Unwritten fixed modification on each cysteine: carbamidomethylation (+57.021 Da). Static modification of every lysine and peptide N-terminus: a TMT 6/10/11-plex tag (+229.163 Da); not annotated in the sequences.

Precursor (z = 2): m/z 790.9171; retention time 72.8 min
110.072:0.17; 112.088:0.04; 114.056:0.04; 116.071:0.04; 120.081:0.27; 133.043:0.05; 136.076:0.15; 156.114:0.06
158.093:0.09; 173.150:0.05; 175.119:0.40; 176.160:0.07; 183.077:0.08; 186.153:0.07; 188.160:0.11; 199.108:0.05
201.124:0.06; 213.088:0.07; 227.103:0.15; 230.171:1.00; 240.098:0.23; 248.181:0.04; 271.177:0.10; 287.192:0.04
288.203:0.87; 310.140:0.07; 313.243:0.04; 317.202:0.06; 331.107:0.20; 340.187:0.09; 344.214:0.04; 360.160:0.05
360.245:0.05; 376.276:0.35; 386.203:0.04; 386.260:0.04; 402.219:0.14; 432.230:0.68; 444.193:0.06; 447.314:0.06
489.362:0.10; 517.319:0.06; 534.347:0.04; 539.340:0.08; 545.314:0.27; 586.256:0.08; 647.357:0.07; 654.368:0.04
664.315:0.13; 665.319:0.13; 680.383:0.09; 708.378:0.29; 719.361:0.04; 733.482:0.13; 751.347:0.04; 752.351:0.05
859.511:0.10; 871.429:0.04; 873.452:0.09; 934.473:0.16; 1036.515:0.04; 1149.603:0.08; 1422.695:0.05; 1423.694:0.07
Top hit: SDIYPELMDLR
Estimated confidence: firm, 99%
Close rivals: nothing close
Modified residues: only the fixed ones; Elemental formula: C67[13C]4H114N15[15N]O22S; Calculated monoisotopic mass: 1579.8119 Da; Precursor error: +4.9 ppm; Explained intensity: 59%; From protein: Glycerophosphocholine phosphodiesterase GPCPD1 (Gpcpd1, Q8C0L9); Order taken from the database: P5-E6, L7-D9
Ions assigned:
110.072:0.17 "n/a"; 112.088:0.04 "imm(R-NH3)"; 114.056:0.04 "n/a"; 116.071:0.04 "n/a"; 120.081:0.27 "n/a"; 133.043:0.05 "n/a"; 136.076:0.15 "imm(Y)"; 156.114:0.06 "n/a"
158.093:0.09 "y(1)-NH3"; 173.150:0.05 "n/a"; 175.119:0.40 "y(1)"; 176.160:0.07 "n/a"; 183.077:0.08 "n/a"; 186.153:0.07 "n/a"; 188.160:0.11 "n/a"; 199.108:0.05 "int. PE-CO"
201.124:0.06 "n/a"; 213.088:0.07 "n/a"; 227.103:0.15 "int. PE"; 230.171:1.00 "intact tag"; 240.098:0.23 "n/a"; 248.181:0.04 "n/a"; 271.177:0.10 "y(2)-NH3"; 287.192:0.04 "n/a"
288.203:0.87 "y(2)"; 310.140:0.07 "n/a"; 313.243:0.04 "n/a"; 317.202:0.06 "b(1)"; 331.107:0.20 "n/a"; 340.187:0.09 "int. PEL"; 344.214:0.04 "n/a"; 360.160:0.05 "int. LMD"
360.245:0.05 "n/a"; 376.276:0.35 "n/a"; 386.203:0.04 "y(3)-NH3"; 386.260:0.04 "n/a"; 402.219:0.14 "n/a"; 432.230:0.68 "b(2)"; 444.193:0.06 "n/a"; 447.314:0.06 "n/a"
489.362:0.10 "n/a"; 517.319:0.06 "a(3)"; 534.347:0.04 "n/a"; 539.340:0.08 "n/a"; 545.314:0.27 "b(3)"; 586.256:0.08 "int. PELMD"; 647.357:0.07 "y(5)"; 654.368:0.04 "n/a"
664.315:0.13 "n/a"; 665.319:0.13 "n/a"; 680.383:0.09 "a(4)"; 708.378:0.29 "b(4)"; 719.361:0.04 "n/a"; 733.482:0.13 "n/a"; 751.347:0.04 "n/a"; 752.351:0.05 "n/a"
859.511:0.10 "n/a"; 871.429:0.04 "n/a"; 873.452:0.09 "y(7)"; 934.473:0.16 "b(6)"; 1036.515:0.04 "y(8)"; 1149.603:0.08 "y(9)"; 1422.695:0.05 "n/a"; 1423.694:0.07 "n/a"

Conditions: The sample under study is from Mus musculus. Experimental condition: material: skeletal muscle. The protein sample was treated with trypsin for digestion. The measurements were made on Q Exactive HF.